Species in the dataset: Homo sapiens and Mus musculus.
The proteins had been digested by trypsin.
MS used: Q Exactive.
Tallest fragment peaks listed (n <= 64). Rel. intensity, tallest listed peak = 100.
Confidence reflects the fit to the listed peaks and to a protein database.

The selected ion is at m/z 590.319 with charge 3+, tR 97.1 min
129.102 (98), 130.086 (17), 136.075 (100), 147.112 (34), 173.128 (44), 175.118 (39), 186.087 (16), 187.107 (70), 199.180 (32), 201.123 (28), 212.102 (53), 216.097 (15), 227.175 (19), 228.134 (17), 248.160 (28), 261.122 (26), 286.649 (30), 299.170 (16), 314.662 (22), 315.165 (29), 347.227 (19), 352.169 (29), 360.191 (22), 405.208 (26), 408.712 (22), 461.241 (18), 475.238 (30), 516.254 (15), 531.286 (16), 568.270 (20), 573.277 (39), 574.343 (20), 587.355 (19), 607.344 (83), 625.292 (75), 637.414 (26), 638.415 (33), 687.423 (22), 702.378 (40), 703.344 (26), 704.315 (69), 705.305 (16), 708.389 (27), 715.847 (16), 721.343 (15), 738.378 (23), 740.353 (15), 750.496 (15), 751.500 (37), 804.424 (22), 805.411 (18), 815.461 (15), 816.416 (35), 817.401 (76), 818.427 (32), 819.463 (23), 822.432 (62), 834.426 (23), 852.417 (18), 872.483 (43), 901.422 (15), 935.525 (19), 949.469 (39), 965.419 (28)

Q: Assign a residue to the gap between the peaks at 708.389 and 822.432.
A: Gap: 114.043 | Match: asparagine (N) | Residue mass: 114.043

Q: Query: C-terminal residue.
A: Lysine, written K.

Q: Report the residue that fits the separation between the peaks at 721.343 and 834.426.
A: Observed 113.083, residue mass 113.084, matched to leucine or isoleucine (L/I).

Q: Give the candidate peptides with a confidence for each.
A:
  QGPLHGMLINTPYVTK (0.99)

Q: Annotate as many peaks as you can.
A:
| m/z | ion |
|---|---|
| 147.112 | y1 |
| 248.160 | y2 |
| 347.227 | y3 |
| 607.344 | y5 |
| 708.389 | y6 |
| 822.432 | y7 |
| 935.525 | y8 |
| 186.087 | b2 |
| 721.343 | b7 |
| 834.426 | b8 |
| 129.102 | y1-H2O |
| 130.086 | y1-NH3 |
| 804.424 | y7-H2O |
| 805.411 | y7-NH3 |
| 516.254 | b5-NH3 |
| 573.277 | b6-NH3 |
| 286.649 | b6-H2O++ |
| 704.315 | b7-NH3 |
| 352.169 | b7-H2O++ |
| 816.416 | b8-H2O |
| 817.401 | b8-NH3 |
| 408.712 | b8-H2O++ |
| 173.128 | int VT-CO |
| 199.180 | int LI-CO |
| 201.123 | int VT |
| 216.097 | int NT |
| 227.175 | int LI |
| 228.134 | int IN |
| 261.122 | int PY |
| 360.191 | int PYV |
| 461.241 | int TPYV |
| 136.075 | immonium Y |